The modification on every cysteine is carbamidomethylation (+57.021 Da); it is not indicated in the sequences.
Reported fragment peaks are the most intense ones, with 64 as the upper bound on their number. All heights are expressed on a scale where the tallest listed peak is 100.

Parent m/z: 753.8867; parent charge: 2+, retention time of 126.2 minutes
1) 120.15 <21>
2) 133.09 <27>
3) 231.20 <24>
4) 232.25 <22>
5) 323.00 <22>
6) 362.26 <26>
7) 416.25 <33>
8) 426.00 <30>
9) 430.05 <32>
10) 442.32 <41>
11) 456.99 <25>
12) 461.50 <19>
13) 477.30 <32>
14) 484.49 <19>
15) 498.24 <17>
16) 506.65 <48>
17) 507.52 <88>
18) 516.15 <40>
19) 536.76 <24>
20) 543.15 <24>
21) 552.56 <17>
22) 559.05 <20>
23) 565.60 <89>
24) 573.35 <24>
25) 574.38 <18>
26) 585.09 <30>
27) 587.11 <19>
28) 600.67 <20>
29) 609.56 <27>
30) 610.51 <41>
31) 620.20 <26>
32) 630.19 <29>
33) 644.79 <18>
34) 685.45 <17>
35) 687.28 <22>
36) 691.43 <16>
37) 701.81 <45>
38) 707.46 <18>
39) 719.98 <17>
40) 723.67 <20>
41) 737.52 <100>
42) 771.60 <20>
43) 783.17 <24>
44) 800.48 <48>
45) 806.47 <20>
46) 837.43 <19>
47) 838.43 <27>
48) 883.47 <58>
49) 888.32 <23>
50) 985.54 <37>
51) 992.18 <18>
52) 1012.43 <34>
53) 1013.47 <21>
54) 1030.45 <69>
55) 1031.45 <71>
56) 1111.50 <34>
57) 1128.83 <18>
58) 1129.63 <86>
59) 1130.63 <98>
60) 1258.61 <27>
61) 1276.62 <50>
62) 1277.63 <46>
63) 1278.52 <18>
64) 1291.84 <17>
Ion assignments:
- imm F, 120.15
- y2 or b2, 231.20
- y4, 477.30
- b6, 687.28
- y6, 707.46
- b7, 800.48
- b8-H2O, 883.47
- b9-H2O, 1012.43
- b9, 1030.45
- b10-H2O, 1111.50
- b10, 1129.63
- b11-H2O, 1258.61
- y11 or b11, 1276.62
Rank 1: TEAEQQITEVFVL
Posterior probability: 99%
PTMs: none
Elemental formula: C67H107N15O24
Monoisotopic mass: 1505.7613 Da
Error: -1.7 ppm
Intensity explained: 24%
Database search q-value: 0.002
From protein: Proliferation marker protein Ki-67 (MKI67, P46013)
Location: 3099-3111
Order not fixed by the main ion series: T1-Q6, T8-E9, F11-L13

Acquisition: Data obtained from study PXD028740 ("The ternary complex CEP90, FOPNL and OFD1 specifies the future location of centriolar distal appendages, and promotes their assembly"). The origin of the sample is Homo sapiens. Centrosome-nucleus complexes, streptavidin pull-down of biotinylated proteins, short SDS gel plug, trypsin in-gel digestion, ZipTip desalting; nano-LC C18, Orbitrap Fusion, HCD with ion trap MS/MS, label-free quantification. Digest: trypsin. Instrument and fragmentation method: Orbitrap Fusion, CID. Fragment tolerance: 0.5 m/z.